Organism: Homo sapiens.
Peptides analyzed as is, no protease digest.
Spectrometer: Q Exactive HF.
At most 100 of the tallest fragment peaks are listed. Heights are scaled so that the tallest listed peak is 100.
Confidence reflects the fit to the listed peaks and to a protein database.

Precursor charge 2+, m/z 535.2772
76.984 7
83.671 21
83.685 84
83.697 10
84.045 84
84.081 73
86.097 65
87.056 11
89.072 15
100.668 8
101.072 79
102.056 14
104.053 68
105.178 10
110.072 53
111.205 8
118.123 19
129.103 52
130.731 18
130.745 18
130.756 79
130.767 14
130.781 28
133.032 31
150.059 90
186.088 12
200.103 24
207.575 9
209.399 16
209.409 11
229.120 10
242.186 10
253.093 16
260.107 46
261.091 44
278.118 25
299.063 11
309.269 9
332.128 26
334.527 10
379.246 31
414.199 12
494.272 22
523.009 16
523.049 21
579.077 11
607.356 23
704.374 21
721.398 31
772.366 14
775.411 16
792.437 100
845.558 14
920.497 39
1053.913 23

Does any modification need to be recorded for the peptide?
Modifications to report: none.

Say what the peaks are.
ion	m/z
b(7)+	792.437
y(1)+	150.059
Q-NH3 immonium	84.045
Q immonium	101.072
K-NH3 immonium	84.081
M immonium	104.053
L/I immonium	86.097
H immonium	110.072
y(2)-H2O+	260.107
y(2)-NH3+	261.091
b(8)+	920.497
b(3)+	379.246
b(6)+	721.398
y(3)-NH3+	332.128
y(2)+	278.118
int(AQ)	200.103
b(5)+	607.356
b(4)+	494.272
b(6)-NH3+	704.374
b(7)-NH3+	775.411
int(HD)	253.093
int(NA)	186.088
int(DINA)	414.199
N immonium	87.056
b(2)+	242.186
int(DI)	229.120

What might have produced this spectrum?
KLHDINAQM - near certain, 99%

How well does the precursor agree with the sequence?
Theoretical m/z = 535.2766, thus error = +1.2 ppm.